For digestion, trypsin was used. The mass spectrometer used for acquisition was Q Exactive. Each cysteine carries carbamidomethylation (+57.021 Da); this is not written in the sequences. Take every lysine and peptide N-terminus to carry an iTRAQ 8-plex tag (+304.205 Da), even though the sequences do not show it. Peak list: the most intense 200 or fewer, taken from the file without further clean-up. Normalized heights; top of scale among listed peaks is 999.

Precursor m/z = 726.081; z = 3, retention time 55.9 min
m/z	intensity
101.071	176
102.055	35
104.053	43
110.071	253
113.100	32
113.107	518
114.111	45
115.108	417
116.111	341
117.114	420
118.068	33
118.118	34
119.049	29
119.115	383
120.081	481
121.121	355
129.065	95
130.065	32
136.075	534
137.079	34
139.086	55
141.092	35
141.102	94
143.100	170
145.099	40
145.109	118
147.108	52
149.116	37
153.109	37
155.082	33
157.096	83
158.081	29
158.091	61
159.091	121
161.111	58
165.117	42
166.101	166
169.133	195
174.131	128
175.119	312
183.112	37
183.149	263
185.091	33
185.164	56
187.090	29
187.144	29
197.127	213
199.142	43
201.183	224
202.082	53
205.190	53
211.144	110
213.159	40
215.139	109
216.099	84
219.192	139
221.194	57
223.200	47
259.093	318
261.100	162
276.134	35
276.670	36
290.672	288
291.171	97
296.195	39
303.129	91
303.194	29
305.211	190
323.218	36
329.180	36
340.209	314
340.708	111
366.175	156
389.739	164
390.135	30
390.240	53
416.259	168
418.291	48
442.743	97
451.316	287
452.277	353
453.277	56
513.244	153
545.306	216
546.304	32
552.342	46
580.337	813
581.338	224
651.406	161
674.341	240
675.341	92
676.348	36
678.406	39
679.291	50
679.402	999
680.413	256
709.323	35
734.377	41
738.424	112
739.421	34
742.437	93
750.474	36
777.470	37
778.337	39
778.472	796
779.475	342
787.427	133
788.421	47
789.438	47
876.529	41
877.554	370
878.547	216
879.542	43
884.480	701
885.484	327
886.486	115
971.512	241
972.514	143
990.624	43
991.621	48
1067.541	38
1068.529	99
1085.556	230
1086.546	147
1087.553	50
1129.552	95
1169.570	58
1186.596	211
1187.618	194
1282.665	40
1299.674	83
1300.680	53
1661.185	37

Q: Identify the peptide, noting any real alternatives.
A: {"FQVVVLTNTPLEDQLR": "98%"}

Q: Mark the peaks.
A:
mz,ion
101.071,imm(Q)
102.055,imm(E)
113.107,reporter
114.111,reporter
115.108,reporter
116.111,reporter
117.114,reporter
118.118,reporter
119.115,reporter
121.121,reporter
158.091,y1-17
175.119,y1
305.211,whole tag
329.180,internal LTN
416.259,y3
452.277,b1
453.277,b1 13C
552.342,a2
580.337,b2
581.338,b2 13C
651.406,a3
679.402,b3
750.474,a4
778.472,b4
779.475,b4 13C
877.554,b5
971.512,y8
972.514,y8 13C
990.624,b6
991.621,b6 13C
1067.541,y9-18
1068.529,y9-17
1085.556,y9
1169.570,y10-17
1186.596,y10
1282.665,y11-17
1299.674,y11
1300.680,y11 13C

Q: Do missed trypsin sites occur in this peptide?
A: None present.

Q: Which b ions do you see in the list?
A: b1, b2, b3, b4, b5 and b6.

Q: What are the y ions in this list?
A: y1, y3, y8, y9, y10 and y11.